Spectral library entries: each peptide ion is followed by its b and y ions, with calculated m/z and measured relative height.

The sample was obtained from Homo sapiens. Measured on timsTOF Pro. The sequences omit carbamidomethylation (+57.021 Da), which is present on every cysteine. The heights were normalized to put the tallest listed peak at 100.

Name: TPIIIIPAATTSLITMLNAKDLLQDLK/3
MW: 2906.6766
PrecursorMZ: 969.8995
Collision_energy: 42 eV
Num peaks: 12
312.192 100 b3
425.276 74 b4
538.360 65 b5
616.366 30 y5
651.444 57 b6
729.451 9 y6
844.477 72 y7
1090.124 55 b21^2
1129.127 66 y21^2
1179.698 29 b12
1185.669 70 y22^2
1401.777 25 y12

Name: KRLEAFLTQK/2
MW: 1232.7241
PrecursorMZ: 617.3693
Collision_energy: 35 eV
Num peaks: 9
376.219 66 y3
489.303 80 y4
598.367 57 b5
707.409 74 y6
745.436 100 b6
836.451 95 y7
858.520 70 b7
959.567 92 b8
1087.626 72 b9

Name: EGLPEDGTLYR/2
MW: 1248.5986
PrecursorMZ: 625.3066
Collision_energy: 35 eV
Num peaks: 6
338.182 51 y2
609.336 86 y5
724.362 76 y6
853.405 68 y7
950.458 100 y8
1120.563 53 y10

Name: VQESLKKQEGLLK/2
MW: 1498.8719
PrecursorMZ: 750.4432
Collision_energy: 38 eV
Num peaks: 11
228.134 64 b2
357.177 87 b3
430.302 60 y4
444.209 100 b4
557.293 78 b5
559.345 47 y5
685.388 57 b6
687.404 47 y6
815.499 8 y7
943.594 53 y8
1127.605 88 b10

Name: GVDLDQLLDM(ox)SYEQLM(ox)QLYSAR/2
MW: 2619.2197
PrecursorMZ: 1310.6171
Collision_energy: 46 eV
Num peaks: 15
246.156 83 y2
333.188 73 y3
496.251 70 y4
500.235 86 b5
609.336 100 y5
628.294 74 b6
737.394 77 y6
741.378 49 b7
884.429 43 y7
969.489 54 b9
997.514 37 y8
1116.524 75 b10
1125.572 32 y9
1254.615 63 y10
1495.662 51 b13

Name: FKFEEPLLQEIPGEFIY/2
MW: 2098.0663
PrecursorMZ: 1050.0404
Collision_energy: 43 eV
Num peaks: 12
552.282 37 b4
628.298 41 y5
681.324 57 b5
725.350 100 y6
838.435 64 y7
891.461 47 b7
967.477 9 y8
1004.545 17 b8
1095.536 74 y9
1132.604 33 b9
1374.730 28 b11
1418.757 61 y12

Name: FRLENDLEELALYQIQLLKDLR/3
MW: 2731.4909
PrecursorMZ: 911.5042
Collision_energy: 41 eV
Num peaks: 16
288.203 66 y2
563.851 55 y9^2
573.775 79 b9^2
644.409 53 y5
645.382 43 y10^2
660.346 91 b5
701.924 71 y11^2
722.378 51 b12^2
757.493 100 y6
775.373 22 b6
867.938 38 b14^2
885.552 14 y7
998.636 61 y8
1126.694 31 y9
1146.543 15 b9
1289.758 39 y10

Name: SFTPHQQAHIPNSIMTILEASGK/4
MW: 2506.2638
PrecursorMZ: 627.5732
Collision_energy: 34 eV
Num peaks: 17
235.108 86 b2
336.155 38 b3
362.203 57 y4
491.246 59 y5
517.744 72 b9^2
574.286 84 b10^2
604.330 48 y6
622.812 73 b11^2
679.834 53 b12^2
698.326 70 b6
717.414 95 y7
723.350 100 b13^2
818.462 73 y8
897.421 39 b8
949.502 27 y9
1034.480 43 b9
1147.564 53 b10

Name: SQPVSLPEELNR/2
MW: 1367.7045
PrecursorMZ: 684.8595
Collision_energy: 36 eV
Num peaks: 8
313.151 86 b3
412.219 53 b4
531.289 38 y4
660.331 52 y5
757.384 60 y6
870.468 28 y7
957.500 100 y8
1153.621 72 y10

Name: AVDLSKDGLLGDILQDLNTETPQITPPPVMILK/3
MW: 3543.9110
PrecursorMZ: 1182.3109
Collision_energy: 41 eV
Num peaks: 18
447.778 70 y8^2
504.321 55 y4
667.399 30 y12^2
717.923 47 y13^2
729.378 50 b7
883.980 48 b17^2
894.548 54 y8
899.483 41 b9
995.596 43 y9
1004.045 7 y18^2
1012.567 53 b10
1069.589 50 b11
1106.571 84 b21^2
1108.680 24 y10
1181.159 40 y21^2
1184.616 100 b12
1267.183 58 y23^2
1326.192 89 b25^2

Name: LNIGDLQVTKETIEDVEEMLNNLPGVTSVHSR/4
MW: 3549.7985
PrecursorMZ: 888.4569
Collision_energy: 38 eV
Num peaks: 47
228.134 14 b2
262.151 18 y2
341.218 18 b3
398.240 15 b4
399.210 9 y3
470.254 21 y9^2
498.278 9 y4
513.267 13 b5
526.796 19 y10^2
541.814 17 b10^2
583.817 14 y11^2
585.310 10 y5
606.335 19 b11^2
626.351 8 b6
640.839 12 y12^2
656.859 17 b12^2
686.358 13 y6
697.381 15 y13^2
713.401 18 b13^2
754.409 10 b7
762.901 4 y14^2
777.922 15 b14^2
785.426 9 y7
827.422 23 y15^2
835.436 5 b15^2
842.448 25 y8
853.478 11 b8
884.970 24 b16^2
891.944 18 y16^2
939.501 100 y9
941.478 9 y17^2
949.491 17 b17^2
954.525 13 b9
998.991 21 y18^2
1014.013 14 b18^2
1052.585 6 y10
1063.513 25 y19^2
1079.533 13 b19^2
1120.055 17 y20^2
1136.075 20 b20^2
1166.628 9 y11
1193.096 8 b21^2
1211.663 10 b11
1235.100 14 y22^2
1250.118 29 b22^2
1312.711 10 b12
1393.755 12 y13

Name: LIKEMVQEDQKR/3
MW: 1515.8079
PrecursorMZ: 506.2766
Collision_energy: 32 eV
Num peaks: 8
303.214 82 y2
431.272 91 y3
484.313 47 b4
546.299 41 y4
645.827 84 y10^2
803.401 82 y6
902.469 100 y7
1033.510 73 y8

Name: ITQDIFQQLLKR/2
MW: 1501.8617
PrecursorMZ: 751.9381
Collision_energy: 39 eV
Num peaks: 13
303.214 12 y2
343.198 66 b3
416.298 28 y3
458.225 85 b4
529.382 68 y4
657.441 82 y5
718.377 98 b6
785.499 76 y6
932.568 78 y7
1045.652 100 y8
1087.578 57 b9
1160.679 45 y9
1288.737 43 y10

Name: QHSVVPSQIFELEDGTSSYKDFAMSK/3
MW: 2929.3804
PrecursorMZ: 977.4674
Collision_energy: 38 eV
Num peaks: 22
234.145 100 y2
266.125 75 b2
353.157 27 b3
365.185 66 y3
436.222 55 y4
452.225 31 b4
583.291 49 y5
626.820 77 b11^2
661.308 15 y12^2
683.362 83 b12^2
698.318 86 y6
826.413 54 y7
863.437 62 b8
971.463 72 b18^2
989.476 50 y8
1174.556 48 b21^2
1190.554 62 y21^2
1240.089 57 y22^2
1289.623 27 y23^2
1333.139 7 y24^2
1401.668 57 y25^2
1436.636 49 y13